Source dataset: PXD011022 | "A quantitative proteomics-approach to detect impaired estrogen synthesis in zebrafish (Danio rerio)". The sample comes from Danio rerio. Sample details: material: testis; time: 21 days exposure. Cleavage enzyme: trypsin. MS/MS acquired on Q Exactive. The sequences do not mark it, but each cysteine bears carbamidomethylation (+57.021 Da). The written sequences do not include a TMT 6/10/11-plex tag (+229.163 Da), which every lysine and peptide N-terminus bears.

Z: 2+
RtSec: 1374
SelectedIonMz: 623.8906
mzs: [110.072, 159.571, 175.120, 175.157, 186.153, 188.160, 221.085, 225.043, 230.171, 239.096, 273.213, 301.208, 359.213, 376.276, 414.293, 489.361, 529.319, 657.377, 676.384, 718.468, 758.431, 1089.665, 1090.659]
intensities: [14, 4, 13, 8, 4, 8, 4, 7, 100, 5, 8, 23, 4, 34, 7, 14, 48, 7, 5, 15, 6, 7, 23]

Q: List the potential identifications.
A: ALDQTLK
Reliability: almost certain

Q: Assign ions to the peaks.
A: 230.171 -> tag ion | 529.319 -> b3 | 376.276 -> y1 | 301.208 -> b1 | 718.468 -> y4 | 489.361 -> y2 | 273.213 -> a1 | 657.377 -> b4 | 414.293 -> b2 | 758.431 -> b5

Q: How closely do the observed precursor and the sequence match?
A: m/z (calc) = 623.8922; error = -2.6 ppm.

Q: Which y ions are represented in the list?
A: y1, y2 and y4.